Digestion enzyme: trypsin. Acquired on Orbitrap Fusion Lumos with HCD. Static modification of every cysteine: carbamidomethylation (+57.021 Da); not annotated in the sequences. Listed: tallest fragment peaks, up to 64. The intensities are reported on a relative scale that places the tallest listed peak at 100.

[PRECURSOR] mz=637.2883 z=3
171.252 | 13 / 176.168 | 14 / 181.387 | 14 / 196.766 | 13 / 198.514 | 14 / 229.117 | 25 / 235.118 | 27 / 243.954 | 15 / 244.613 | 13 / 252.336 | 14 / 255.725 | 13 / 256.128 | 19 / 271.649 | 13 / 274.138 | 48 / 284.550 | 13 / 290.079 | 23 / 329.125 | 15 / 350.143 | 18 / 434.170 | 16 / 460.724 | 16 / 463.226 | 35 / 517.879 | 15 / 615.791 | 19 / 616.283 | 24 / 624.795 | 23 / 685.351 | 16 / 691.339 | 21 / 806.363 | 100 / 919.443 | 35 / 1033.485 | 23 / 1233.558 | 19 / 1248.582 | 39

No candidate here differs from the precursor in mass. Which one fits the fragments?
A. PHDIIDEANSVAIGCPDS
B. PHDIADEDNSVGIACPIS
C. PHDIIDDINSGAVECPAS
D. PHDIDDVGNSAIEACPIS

(C)
Matched b and y ions stand at 4 for A, 3 for B, 11 for C and 3 for D.

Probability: 99%
Annotation: 229.117 -> internal-DI, 235.118 -> b2, 256.128 -> y3-H2O, 274.138 -> y3, 290.079 -> internal-EC, 329.125 -> internal-CPA, 350.143 -> b3, 434.170 -> y4, 463.226 -> b4, 615.791 -> b12-H2O++, 616.283 -> b12-NH3++, 624.795 -> b12++, 691.339 -> b6, 806.363 -> b7, 919.443 -> b8, 1033.485 -> b9, 1248.582 -> b12